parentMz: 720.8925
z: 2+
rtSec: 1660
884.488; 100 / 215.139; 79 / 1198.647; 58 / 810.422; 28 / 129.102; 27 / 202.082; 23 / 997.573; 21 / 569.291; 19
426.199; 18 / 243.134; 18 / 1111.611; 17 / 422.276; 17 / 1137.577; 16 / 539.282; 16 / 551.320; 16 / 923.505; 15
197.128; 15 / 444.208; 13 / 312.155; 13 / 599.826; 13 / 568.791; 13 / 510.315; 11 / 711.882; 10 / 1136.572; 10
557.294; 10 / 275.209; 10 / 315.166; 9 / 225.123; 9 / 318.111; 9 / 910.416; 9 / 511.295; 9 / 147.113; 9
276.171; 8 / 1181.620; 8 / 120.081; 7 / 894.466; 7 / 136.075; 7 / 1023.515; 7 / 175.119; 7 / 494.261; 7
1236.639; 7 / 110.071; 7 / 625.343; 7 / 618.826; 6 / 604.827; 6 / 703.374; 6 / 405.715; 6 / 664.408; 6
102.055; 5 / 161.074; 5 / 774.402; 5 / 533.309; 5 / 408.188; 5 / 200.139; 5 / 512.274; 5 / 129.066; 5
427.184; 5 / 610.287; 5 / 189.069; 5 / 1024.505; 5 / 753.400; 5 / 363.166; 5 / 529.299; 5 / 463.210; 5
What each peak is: y1 +K at 147.113, y2 +K at 275.209, y3 +F at 422.276, y4 +E at 551.320, y5 +I at 664.408, y7 +YG at 884.488, y8 +I at 997.573, y9 +N at 1111.611, y10 +S at 1198.647, y10++ at 599.826, b2 +EI at 243.134, b4 +SN at 444.208, b5 +I at 557.294, y1-H2O at 129.102, y4-H2O at 533.309, y10-NH3 at 1181.620, b2-H2O at 225.123, b3-H2O at 312.155, b4-H2O at 426.199, b4-NH3 at 427.184, b5-H2O at 539.282, a1 at 102.055, a2 at 215.139, a5 at 529.299, precursor-H2O++ at 711.882, internal-SN at 202.082, internal-FK at 276.171, internal-ISN at 315.166, F immonium at 120.081, Y immonium at 136.075
Candidate: EISNIYGIEFKK (0.99)
Chemical formula: C67H105N15O20
Share of listed intensity explained: 66%
Bond coverage: 9 of 11
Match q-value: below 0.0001
Taxon: Akkermansia muciniphila
Precursor neutral mass: 1439.770 Da
Stretches of unproven order: E1-I2, Y6-G7
Another precursor seems to contribute: KYRPLTFDDVLGQDHVVR (3+, m/z 720.05): y1 at 175.119, y4 at 510.315, y5 at 625.343, y6 at 753.400, y7 at 810.422, y8 at 923.505, b9 at 1136.572

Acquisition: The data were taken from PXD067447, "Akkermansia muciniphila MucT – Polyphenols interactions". The origin of the sample is Akkermansia muciniphila ATCC BAA-835. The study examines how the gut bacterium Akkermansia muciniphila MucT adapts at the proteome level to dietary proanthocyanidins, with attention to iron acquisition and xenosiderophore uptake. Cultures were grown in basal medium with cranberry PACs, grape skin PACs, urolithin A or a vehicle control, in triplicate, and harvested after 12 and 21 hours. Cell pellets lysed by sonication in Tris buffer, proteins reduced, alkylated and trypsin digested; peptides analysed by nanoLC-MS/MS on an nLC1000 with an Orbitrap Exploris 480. Sample details: strain: MucT (ATCC BAA-835); material: cells; medium: basal medium; treatment: vehicle control; time: 21 h. Enzymatic digestion was performed using trypsin. The mass spectrometer used was Orbitrap Exploris 480, with HCD as the fragmentation method.